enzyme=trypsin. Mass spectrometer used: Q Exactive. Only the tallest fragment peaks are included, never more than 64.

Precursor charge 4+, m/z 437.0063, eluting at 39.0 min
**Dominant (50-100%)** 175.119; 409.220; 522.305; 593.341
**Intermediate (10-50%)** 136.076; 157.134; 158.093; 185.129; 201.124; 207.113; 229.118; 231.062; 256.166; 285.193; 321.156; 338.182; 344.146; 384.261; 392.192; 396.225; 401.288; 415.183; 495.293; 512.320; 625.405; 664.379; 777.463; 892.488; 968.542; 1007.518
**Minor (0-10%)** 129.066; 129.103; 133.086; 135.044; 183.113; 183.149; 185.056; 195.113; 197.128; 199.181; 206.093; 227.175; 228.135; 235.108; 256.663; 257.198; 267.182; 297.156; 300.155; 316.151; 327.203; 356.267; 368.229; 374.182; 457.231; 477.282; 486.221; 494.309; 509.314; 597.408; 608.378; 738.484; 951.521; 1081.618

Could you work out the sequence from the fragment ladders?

The precursor at m/z 437.0063, charge 4+, has a neutral mass of 1743.996 Da.

Stepping through the y ions from the C-terminus, beginning from water plus a proton (19.018):
y1 175.119: +156.101 = R
y2 338.182: +163.063 = Y
y3 409.220: +71.038 = A
y4 522.305: +113.085 = L/I
y5 593.341: +71.036 = A
y6 664.379: +71.038 = A
y7 777.463: +113.084 = L/I
y8 892.488: +115.025 = D
y9 1007.518: +115.030 = D
Taking the last y ion from MH+ leaves 737.49 = residues not identified by this step

Stepping through the b ions from the N-terminus, beginning from a proton (1.007):
b(n) 285.193: +284.186 = a gap that fits K + R (order open)
b(n) 384.261: +99.068 = V
b(n) 512.320: +128.059 = Q
b(n) 625.405: +113.085 = L/I
b(n) 738.484: +113.079 = L/I
b(n) 968.542: +230.058 = a mass that would fit D + D
b(n) 1081.618: +113.076 = L/I

That gives [284.186 Da]VQLLDDLAALAYR; these steps do not settle the rest. I and L are not distinguished.

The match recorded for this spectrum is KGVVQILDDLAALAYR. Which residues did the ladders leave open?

284.186 Da is KGV, whose residues add up to 284.185.
Its calculated mass is 1743.988 Da, and the precursor gives 1743.996.

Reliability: very high, 99%
Peak labels: 136.076 is Imm-Y; 157.134 is internal LA-CO; 158.093 is y_1-NH3; 175.119 is y_1; 185.129 is internal LA; 199.181 is internal IL-CO; 201.124 is internal LD-CO; 207.113 is internal AY-CO; 227.175 is internal IL; 228.135 is internal VQ; 229.118 is internal LD; 231.062 is internal DD; 235.108 is internal AY; 256.166 is internal GVV; 256.663 is b_5²⁺; 257.198 is a_3; 267.182 is b_3-H2O; 285.193 is b_3; 300.155 is internal DLA; 321.156 is y_2-NH3; 327.203 is internal VVQ; 338.182 is y_2; 344.146 is internal LDD; 356.267 is a_4; 384.261 is b_4; 392.192 is y_3-NH3; 409.220 is y_3; 415.183 is internal DDLA; 457.231 is internal ILDD; 494.309 is b_5-H2O; 495.293 is b_5-NH3; 512.320 is b_5; 522.305 is y_4; 593.341 is y_5; 597.408 is a_6; 608.378 is b_6-NH3; 625.405 is b_6; 664.379 is y_6; 738.484 is b_7; 777.463 is y_7; 892.488 is y_8; 951.521 is b_9-NH3; 968.542 is b_9; 1007.518 is y_9; 1081.618 is b_10